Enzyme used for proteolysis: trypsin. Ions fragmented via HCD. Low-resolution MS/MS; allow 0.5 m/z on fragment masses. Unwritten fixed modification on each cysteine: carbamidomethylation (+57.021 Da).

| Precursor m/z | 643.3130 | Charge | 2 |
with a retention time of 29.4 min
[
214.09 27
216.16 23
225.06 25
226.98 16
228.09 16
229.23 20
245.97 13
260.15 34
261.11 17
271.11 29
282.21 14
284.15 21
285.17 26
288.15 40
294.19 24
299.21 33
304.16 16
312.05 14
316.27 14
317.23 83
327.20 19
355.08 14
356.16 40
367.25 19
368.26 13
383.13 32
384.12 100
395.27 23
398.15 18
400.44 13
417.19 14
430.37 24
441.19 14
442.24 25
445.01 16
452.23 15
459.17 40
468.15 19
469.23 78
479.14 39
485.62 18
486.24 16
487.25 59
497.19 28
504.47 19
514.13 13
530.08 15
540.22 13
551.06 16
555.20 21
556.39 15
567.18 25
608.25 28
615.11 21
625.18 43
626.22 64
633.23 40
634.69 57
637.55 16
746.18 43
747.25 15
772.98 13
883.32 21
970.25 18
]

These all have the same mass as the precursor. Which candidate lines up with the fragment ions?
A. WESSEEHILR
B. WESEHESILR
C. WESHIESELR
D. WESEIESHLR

C: WESHIESELR.

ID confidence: very strong
Identified fragments: {"317.23": "y5++", "746.18": "y6", "288.15": "y2 or a2", "633.23": "y5", "271.11": "y2-NH3", "442.24": "y7++", "883.32": "y7", "486.24": "y4-H2O or y8++", "747.25": "y6 13C", "417.19": "y3", "540.22": "b4"}